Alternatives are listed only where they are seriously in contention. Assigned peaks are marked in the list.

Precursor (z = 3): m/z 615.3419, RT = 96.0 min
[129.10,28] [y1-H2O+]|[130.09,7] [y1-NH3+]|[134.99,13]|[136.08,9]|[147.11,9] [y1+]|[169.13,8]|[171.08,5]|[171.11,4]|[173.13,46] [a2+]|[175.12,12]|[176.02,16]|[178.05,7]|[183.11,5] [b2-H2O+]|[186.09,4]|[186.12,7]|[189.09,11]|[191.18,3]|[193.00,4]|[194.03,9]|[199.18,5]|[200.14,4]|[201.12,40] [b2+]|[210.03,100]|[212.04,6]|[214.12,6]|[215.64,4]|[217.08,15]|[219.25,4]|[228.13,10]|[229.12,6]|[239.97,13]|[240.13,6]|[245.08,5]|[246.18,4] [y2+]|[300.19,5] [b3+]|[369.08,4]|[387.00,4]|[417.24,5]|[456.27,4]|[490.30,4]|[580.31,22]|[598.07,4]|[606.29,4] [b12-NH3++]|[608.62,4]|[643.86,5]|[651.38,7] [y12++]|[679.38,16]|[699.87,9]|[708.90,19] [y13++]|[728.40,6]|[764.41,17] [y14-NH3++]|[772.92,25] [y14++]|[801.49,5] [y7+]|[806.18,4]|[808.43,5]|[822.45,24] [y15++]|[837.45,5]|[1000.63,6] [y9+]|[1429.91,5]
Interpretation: SLVQDEATAKANEKLVK (prob. 99%)
Modifications: none; Monoisotopic mass: 1843.0051 Da; Error: -0.7 ppm; Explained intensity: 38%; Backbone bonds with an ion: 8 of 16; From protein: ATP-dependent protease ATPase subunit HslU (hslU, P63796); Taxon: Staphylococcus aureus; Order taken from the database: S1-L2, E6-T8, A9-K10, A11-L15

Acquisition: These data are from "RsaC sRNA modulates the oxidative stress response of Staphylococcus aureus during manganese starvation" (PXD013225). Organism(s): Staphylococcus aureus. The sample: material: cytoplasmic proteins; method: label-free nanoLC-MS/MS. Cleaved with trypsin.